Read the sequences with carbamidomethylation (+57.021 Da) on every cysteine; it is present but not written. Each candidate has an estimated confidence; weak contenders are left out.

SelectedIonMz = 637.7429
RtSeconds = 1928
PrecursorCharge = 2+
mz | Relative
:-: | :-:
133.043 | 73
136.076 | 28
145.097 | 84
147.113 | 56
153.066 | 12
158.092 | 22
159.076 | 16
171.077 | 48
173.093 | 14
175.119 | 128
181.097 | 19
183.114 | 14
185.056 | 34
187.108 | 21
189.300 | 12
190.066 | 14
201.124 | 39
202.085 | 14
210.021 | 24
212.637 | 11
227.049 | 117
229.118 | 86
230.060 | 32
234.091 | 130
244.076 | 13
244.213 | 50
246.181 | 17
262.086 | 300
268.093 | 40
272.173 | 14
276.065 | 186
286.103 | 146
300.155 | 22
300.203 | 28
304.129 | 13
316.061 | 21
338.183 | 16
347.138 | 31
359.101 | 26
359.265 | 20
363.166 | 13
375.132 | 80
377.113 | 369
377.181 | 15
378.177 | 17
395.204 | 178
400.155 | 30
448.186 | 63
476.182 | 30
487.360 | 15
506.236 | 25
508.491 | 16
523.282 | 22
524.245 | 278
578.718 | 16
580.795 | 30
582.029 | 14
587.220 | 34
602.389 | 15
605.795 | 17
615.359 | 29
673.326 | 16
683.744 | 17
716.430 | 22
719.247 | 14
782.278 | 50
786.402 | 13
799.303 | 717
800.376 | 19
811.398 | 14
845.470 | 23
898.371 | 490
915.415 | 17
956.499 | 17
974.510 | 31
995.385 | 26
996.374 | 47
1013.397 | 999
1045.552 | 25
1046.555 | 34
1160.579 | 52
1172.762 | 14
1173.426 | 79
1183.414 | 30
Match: TCDVCDEGYR - 99%
PTMs: only the fixed ones | Matched intensity: 73% | From protein: CXXC-rich protein (EHI_111990, C4M7I1) | Organism: Entamoeba histolytica | Measured neutral mass: 1273.471 Da | Stretches of unproven order: C5-D6
Peak assignments: 1013.40 -> y8; 799.30 -> y6; 898.37 -> y7; 377.11 -> b3; 262.09 -> b2; 524.25 -> y4; 276.07 -> int CD; 395.20 -> y3; 234.09 -> a2; 175.12 -> y1; 375.13 -> int CDV; 1173.43 -> y9; 133.04 -> imm C(cam); 448.19 -> a4; 782.28 -> y6-NH3; 996.37 -> y8-NH3; 587.22 -> y9 2+; 476.18 -> b4; 400.16 -> y6 2+; 136.08 -> imm Y; 995.39 -> y8-H2O; 359.10 -> b3-H2O; 506.24 -> y4-H2O; 158.09 -> y1-NH3; 378.18 -> y3-NH3; 338.18 -> y2; 244.08 -> b2-H2O

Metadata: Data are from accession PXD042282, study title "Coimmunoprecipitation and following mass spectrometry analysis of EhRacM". Source organism: Entamoeba histolytica HM-1:IMSS. The study asks which proteins bind the Rho small GTPase EhRacM, a negative regulator of macropinocytosis in Entamoeba histolytica. HA-tagged EhRacM and an empty HA vector (mock) were expressed in trophozoites, crosslinked, and immunoprecipitated with anti-HA. Three independent co-IP pairs were analysed by shotgun proteomics. Sample details: strain: HM-1:IMSS; material: trophozoites; genotype: HA-EhRacM overexpression; treatment: DSP crosslinking; medium: BIS medium; extract: anti-HA co-immunoprecipitation eluate. Digestion: trypsin. Measured on Orbitrap Fusion Lumos.